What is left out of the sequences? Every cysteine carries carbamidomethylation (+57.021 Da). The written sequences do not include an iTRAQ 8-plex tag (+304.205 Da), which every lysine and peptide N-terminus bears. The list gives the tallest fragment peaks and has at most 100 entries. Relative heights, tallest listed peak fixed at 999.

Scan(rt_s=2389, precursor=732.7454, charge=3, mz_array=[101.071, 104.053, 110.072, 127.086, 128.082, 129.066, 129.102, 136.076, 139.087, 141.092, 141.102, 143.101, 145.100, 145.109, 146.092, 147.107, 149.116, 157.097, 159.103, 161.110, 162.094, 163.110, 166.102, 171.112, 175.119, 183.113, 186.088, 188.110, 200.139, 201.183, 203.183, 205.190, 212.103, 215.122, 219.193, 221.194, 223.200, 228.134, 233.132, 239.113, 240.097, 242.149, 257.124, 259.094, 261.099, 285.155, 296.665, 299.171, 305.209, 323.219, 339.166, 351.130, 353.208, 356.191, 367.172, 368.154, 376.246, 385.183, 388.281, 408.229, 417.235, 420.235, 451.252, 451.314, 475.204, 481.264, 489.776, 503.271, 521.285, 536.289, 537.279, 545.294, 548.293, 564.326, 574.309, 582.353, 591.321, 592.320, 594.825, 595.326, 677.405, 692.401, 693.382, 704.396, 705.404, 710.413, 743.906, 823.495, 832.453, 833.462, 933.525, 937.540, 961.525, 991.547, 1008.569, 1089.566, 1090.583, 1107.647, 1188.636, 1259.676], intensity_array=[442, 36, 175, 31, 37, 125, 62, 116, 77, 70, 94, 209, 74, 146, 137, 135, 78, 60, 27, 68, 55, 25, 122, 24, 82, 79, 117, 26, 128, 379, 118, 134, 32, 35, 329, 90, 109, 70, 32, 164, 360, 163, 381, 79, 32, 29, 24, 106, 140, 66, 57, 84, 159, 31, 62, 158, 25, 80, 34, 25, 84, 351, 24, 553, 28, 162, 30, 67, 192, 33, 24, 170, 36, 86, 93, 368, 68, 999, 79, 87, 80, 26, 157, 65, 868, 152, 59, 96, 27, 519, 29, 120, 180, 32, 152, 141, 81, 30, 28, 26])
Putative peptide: no confident match

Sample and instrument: Protease: trypsin. Instrument used: Q Exactive.